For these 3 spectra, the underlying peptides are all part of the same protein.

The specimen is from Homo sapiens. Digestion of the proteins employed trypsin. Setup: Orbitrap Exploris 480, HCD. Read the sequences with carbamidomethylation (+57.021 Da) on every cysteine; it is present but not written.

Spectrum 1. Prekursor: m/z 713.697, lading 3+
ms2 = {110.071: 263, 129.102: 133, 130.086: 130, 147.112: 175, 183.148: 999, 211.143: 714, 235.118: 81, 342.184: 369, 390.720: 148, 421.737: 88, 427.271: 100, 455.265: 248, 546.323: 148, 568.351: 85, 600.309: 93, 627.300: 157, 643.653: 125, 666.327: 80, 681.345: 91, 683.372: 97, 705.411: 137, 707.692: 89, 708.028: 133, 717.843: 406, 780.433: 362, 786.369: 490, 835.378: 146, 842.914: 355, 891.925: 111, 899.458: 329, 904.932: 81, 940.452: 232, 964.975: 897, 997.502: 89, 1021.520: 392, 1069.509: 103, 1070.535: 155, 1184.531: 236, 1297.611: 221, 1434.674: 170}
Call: PLMIIHHLDECPHSQALK, very high
Marked peaks:
Imm-H: 110.071
y1-H2O: 129.102
y1-NH3: 130.086
y1: 147.112
a2: 183.148
b2: 211.143
internal-PH: 235.118
b3: 342.184
y7²⁺: 390.720
b7²⁺: 421.737
a4: 427.271
b4: 455.265
y5: 546.323
b5: 568.351
b10²⁺: 600.309
y16³⁺: 643.653
y17³⁺: 681.345
y6: 683.372
b6: 705.411
precursor-H2O³⁺: 707.692
precursor-NH3³⁺: 708.028
y12²⁺: 717.843
y7: 780.433
y13²⁺: 786.369
y14²⁺: 842.914
y15²⁺: 899.458
b15²⁺: 904.932
y8: 940.452
y16²⁺: 964.975
y17²⁺: 1021.520
y9: 1069.509
y10: 1184.531
y11: 1297.611
y12: 1434.674

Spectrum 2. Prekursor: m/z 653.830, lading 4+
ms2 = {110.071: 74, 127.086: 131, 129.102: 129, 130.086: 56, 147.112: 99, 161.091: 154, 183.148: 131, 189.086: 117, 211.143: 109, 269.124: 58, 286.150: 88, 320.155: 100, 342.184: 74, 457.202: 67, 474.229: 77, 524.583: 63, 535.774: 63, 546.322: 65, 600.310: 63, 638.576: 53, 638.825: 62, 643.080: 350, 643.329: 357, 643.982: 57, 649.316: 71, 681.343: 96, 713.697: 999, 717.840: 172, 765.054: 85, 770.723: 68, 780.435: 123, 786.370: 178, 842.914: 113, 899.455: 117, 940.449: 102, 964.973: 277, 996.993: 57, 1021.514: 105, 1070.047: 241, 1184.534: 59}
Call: TSNK(+43.01)PLMIIHHLDECPHSQALK, high
Marked peaks:
Imm-H: 110.071
y1-H2O: 129.102
y1-NH3: 130.086
y1: 147.112
a2: 161.091
internal-PL-CO: 183.148
b2: 189.086
internal-PL: 211.143
internal-NK(+43.01): 286.150
internal-PLM: 342.184
b4-NH3: 457.202
b4: 474.229
y13³⁺: 524.583
y5: 546.322
b16³⁺: 643.982
y11²⁺: 649.316
y17³⁺: 681.343
y18³⁺: 713.697
y12²⁺: 717.840
y19³⁺: 770.723
y7: 780.435
y13²⁺: 786.370
y14²⁺: 842.914
y15²⁺: 899.455
y16²⁺: 964.973
y17²⁺: 1021.514
y18²⁺: 1070.047
y10: 1184.534

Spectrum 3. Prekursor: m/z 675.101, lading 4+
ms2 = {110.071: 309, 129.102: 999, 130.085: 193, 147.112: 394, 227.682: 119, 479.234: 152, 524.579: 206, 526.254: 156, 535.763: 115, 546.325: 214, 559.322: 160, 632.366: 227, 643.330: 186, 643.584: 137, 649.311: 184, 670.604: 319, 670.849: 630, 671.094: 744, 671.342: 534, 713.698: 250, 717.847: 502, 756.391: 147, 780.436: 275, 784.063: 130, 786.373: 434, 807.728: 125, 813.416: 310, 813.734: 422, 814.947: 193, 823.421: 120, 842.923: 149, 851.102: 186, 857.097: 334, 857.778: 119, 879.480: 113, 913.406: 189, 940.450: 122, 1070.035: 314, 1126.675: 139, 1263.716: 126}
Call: KTSNKPLMIIHHLDECPHSQALK, very high
Marked peaks:
Imm-H: 110.071
y1-H2O: 129.102
y1-NH3: 130.085
y1: 147.112
y13³⁺: 524.579
y9-H2O²⁺: 526.254
y5: 546.325
b5: 559.322
b11²⁺: 632.366
y11²⁺: 649.311
precursor-H2O⁴⁺: 670.604
precursor-NH3⁴⁺: 670.849
precursor-NH3⁴⁺ isotope: 671.094
precursor-NH3⁴⁺ 2nd isotope: 671.342
y18³⁺: 713.698
y12²⁺: 717.847
y19³⁺: 756.391
y7: 780.436
y13²⁺: 786.373
b21³⁺: 813.416
b14²⁺: 814.947
y21³⁺: 823.421
y14²⁺: 842.923
b22³⁺: 851.102
y22³⁺: 857.097
b15²⁺: 879.480
y8: 940.450
y18²⁺: 1070.035
b10: 1126.675
b11: 1263.716

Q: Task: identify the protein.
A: Anterior gradient protein 2 homolog (AGR2, O95994).

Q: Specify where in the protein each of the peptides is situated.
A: KTSNKPLMIIHHLDECPHSQALK (66-88), TSNKPLMIIHHLDECPHSQALK (67-88), PLMIIHHLDECPHSQALK (71-88).

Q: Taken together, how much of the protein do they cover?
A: Coverage 13% (23/175 residues).